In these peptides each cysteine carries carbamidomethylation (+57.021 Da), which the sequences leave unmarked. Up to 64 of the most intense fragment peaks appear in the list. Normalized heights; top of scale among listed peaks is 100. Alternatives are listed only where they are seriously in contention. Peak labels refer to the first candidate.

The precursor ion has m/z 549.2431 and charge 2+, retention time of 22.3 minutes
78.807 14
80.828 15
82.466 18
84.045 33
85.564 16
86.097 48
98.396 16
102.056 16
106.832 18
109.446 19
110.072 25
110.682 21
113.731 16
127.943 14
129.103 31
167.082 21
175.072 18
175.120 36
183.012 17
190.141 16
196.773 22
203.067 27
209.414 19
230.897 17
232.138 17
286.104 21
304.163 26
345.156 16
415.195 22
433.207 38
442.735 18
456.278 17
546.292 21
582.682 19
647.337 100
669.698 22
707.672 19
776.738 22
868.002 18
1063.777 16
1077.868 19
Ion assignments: 175.120 [y1 +R], 304.163 [y2 +E], 433.207 [y3 +E], 546.292 [y4 +I], 647.337 [y5 +T], 203.067 [b2 +SD], 415.195 [y3-H2O], 286.104 [b3-H2O], 175.072 [a2], 84.045 [immonium E-H2O], 86.097 [immonium L/I], 102.056 [immonium E]
Best match: SDTM[+15.9949]TIEER
Certainty: near certain, 99%
PTMs: oxidation on M4
Precursor error: +0.9 ppm
Explained intensity: 43%
Cleavages seen: 6 of 8
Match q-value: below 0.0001
Order not fixed by the main ion series: S1-D2, T3-M4

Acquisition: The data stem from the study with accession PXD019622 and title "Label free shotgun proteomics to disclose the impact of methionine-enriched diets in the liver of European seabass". The sample analysed here came from Dicentrarchus labrax. Conditions of this sample: material: liver; time: 85 days of feeding. The digesting enzyme was trypsin. For these measurements the instrument was Q Exactive.